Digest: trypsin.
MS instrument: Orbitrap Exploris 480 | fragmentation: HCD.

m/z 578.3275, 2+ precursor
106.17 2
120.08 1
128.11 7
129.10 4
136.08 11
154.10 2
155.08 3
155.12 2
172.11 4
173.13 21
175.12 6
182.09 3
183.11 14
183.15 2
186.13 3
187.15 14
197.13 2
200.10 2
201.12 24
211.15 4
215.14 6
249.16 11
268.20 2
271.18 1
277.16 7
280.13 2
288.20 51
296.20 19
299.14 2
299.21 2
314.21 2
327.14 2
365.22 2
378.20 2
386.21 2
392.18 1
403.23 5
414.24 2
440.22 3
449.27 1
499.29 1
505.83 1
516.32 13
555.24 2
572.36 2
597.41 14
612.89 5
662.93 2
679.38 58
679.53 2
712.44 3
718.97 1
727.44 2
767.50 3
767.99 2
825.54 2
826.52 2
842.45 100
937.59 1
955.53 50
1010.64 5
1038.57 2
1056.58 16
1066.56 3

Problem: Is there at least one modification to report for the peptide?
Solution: No modifications to list.

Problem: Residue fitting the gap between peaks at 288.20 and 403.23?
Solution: The spacing comes out at 115.03. That corresponds to aspartate (D), residue mass 115.03.

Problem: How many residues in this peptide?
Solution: It contains 9 residues.

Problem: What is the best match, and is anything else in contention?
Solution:
1. VTIYYIDLR	very strong

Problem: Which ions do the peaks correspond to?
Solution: 842.45 [y6], 679.38 [y5], 288.20 [y2], 955.53 [y7], 201.12 [b2], 173.13 [a2], 296.20 [b3-H2O], 1056.58 [y8], 183.11 [b2-H2O], 187.15 [int(TI-CO)], 516.32 [y4], 249.16 [int(IY-CO)], 136.08 [imm. Y], 277.16 [int(IY)], 215.14 [int(TI)], 175.12 [y1], 403.23 [y3], 440.22 [int(IYY)], 327.14 [int(YY)], 299.14 [int(YY-CO)], 314.21 [b3], 1038.57 [y8-H2O], 386.21 [y3-NH3], 378.20 [int(TIY)], 197.13 [int(TI-H2O)], 392.18 [int(YID)], 271.18 [y2-NH3], 499.29 [y4-NH3]

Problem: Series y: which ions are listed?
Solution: y1, y2, y3, y4, y5, y6, y7 and y8.

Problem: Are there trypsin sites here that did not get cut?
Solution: It has none.